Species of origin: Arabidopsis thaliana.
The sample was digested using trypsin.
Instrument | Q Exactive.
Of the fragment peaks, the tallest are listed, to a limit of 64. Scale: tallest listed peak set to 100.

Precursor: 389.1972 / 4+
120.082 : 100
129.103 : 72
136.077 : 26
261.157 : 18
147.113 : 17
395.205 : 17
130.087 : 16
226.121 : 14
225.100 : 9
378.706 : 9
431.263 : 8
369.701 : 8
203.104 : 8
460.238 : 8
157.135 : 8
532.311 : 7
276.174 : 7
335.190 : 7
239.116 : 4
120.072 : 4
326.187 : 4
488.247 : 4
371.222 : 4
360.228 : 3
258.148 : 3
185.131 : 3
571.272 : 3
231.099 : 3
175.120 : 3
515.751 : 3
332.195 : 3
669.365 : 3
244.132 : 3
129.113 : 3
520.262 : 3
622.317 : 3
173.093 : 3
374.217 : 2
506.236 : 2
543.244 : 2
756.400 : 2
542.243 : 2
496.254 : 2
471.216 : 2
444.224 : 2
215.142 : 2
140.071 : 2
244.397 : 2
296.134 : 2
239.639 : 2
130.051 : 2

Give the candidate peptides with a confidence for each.
FKTEEYSHTAVNK (0.99)

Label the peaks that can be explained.
y1+ = 147.113, y2+ = 261.157, y3+ = 360.228, y4+ = 431.263, y5+ = 532.311, y6+ = 669.365, y6++ = 335.190, y7+ = 756.400, y7++ = 378.706, y8++ = 460.238, b2+ = 276.174, y1-H2O+ = 129.103, y1-NH3+ = 130.087, y2-NH3+ = 244.132, y5-NH3++ = 258.148, y6-H2O++ = 326.187, y7-H2O++ = 369.701, y9-H2O++ = 515.751, b4-H2O+ = 488.247, int. TA = 173.093, int. TE-CO = 203.104, int. SH = 225.100, int. TE = 231.099, int. HT = 239.116, F immonium = 120.082, Y immonium = 136.077

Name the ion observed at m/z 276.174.
The signal at m/z 276.174 corresponds to b2+, namely the first 2 residues (FK), charge 1+.

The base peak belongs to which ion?
m/z 120.082 is labelled F immonium, which refers to the immonium ion of phenylalanine.

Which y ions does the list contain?
y1, y2, y3, y4, y5, y6, y7 and y8.